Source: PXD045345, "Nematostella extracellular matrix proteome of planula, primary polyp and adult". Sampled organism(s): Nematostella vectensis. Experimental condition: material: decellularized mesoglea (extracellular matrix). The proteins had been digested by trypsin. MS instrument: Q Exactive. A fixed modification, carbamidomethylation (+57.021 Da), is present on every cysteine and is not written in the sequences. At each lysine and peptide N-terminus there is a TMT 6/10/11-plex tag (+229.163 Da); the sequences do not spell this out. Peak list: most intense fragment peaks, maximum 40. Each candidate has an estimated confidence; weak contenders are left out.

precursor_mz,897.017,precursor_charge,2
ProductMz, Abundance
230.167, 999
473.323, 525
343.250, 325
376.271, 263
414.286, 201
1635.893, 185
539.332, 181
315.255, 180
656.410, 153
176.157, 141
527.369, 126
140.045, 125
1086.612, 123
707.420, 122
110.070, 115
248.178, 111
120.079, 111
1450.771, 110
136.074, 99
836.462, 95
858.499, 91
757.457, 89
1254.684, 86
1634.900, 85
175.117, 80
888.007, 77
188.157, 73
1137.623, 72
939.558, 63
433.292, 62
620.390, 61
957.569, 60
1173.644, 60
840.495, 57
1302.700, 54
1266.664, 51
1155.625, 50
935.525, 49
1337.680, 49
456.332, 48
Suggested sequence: LALETTVESFPK
Certainty: strong
Modifications: only the fixed ones; Share of listed intensity explained: 74%; Bond coverage: 11 of 11; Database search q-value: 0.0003; Protein match: EGF-like domain-containing protein (NEMVEDRAFT_v1g210892, A7SE72); Protein positions: 139-150; Organism: Nematostella vectensis; Neutral mass: 1792.019 Da
Matched peaks: 230.17 -> tag ion; 473.32 -> y2; 343.25 -> b1; 376.27 -> y1; 414.29 -> b2; 315.26 -> a1; 656.41 -> b4; 527.37 -> b3; 1086.61 -> b8; 707.42 -> y4; 120.08 -> imm(F); 1450.77 -> y11; 836.46 -> y5; 858.50 -> b6; 757.46 -> b5; 888.01 -> precursor-H2O^2; 1137.62 -> y8; 939.56 -> b7-H2O; 620.39 -> y3; 957.57 -> b7; 1173.64 -> b9; 840.50 -> b6-H2O; 1302.70 -> b10-H2O; 1266.66 -> y9; 1155.63 -> b9-H2O; 935.53 -> y6